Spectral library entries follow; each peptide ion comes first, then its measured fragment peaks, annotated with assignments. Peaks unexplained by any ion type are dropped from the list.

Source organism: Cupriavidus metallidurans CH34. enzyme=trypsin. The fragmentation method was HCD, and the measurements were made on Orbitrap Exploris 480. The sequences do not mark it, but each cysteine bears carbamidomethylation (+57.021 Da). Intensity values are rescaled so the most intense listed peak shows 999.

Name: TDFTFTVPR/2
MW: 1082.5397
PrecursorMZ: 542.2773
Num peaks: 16
120.081 999 immonium F
158.093 88 y1-17
175.119 217 y1
189.086 143 a2
217.081 328 b2
228.134 63 y4-17^2
255.144 169 y2-17
272.171 209 y2
346.140 56 b3-18
364.150 58 b3
371.240 77 y3
472.288 287 y4
619.355 410 y5
720.404 401 y6
867.469 242 y7
982.493 62 y8
P(correct): 0.99

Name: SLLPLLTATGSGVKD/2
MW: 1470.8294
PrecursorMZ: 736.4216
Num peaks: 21
173.129 722 a2
183.114 102 b2-18
183.149 654 int LP-28
201.123 999 b2
211.144 689 int LP
215.137 58 int LT
262.141 339 y2
314.207 80 b3
324.229 183 int LLP
411.263 92 b4
425.278 92 int PLLT
562.284 190 y6
579.824 82 y12^2
663.329 194 y7
734.363 213 y8
817.397 74 y9-18
835.417 561 y9
948.503 537 y10
1061.577 248 y11
1140.624 89 y12-18
1158.636 700 y12
P(correct): 0.99

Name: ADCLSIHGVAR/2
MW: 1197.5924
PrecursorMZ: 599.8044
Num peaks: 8
133.042 367 immonium C(cam)
175.119 432 y1
319.106 159 a3
347.103 488 b3
402.243 369 y4
539.302 529 y5
739.420 999 y7
852.503 353 y8
P(correct): 0.99

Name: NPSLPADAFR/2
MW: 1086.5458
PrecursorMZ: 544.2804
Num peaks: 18
120.080 183 immonium F
158.092 401 y1-17
175.119 894 y1
184.108 49 a2
195.076 120 b2-17
212.103 253 b2
281.125 267 b3-18
282.108 86 b3-17
299.133 69 b3
338.674 156 y6^2
393.225 216 y3
487.262 91 y9^2
508.251 102 y4
579.282 91 y5
659.319 58 y6-17
676.339 999 y6
789.425 160 y7
876.452 155 y8
P(correct): 0.99